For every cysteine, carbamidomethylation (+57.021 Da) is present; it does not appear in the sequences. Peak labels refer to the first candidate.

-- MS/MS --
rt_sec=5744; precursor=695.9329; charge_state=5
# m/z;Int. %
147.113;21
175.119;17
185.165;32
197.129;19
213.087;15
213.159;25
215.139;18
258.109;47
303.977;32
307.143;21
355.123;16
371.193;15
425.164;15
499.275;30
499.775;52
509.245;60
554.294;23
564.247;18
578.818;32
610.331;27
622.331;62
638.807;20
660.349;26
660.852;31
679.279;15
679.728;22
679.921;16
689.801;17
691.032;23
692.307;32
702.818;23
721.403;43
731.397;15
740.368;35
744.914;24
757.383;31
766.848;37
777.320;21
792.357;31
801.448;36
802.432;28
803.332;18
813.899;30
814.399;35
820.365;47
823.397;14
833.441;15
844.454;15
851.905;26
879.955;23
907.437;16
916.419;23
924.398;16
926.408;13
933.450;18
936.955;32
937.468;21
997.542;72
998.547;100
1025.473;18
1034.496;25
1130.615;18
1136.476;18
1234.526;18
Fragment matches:
  175.12 y(1)
  578.82 y(10) 2+
  660.35 y(11) 2+
  660.85 y(11) 2+ isotope
  702.82 b(12) 2+
  740.37 y(12) 2+
  757.38 y(6)
  766.85 b(13) 2+
  813.90 y(13) 2+
  814.40 y(13) 2+ isotope
  823.40 b(14) 2+
  851.91 b(15) 2+
  916.42 b(16)-H2O 2+
Plausible peptides:
#1 EGSSHNWQHIIDQIGM(ox)FCYTGLKPEQVER	probable, 90%
Modified residues: oxidation on M16 | Formula: C151H227N43O48S2 | Precursor error: +5.6 ppm | Bond coverage: 10 of 28 | Organism: Bos taurus
Looks chimeric with: CFIEEIPDETMVIGNYR (3+), giving y(4) 509.25, y(5) 622.33, b(5) 679.28, y(6) 721.40, b(6) 792.36, b(10) 1234.53

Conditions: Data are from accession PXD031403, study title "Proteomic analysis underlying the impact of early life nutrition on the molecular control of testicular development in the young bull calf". The sample was obtained from Bos taurus. Recorded for this sample: material: testes parenchyma. Proteins were digested with trypsin. Instrument and fragmentation method: Q Exactive, HCD.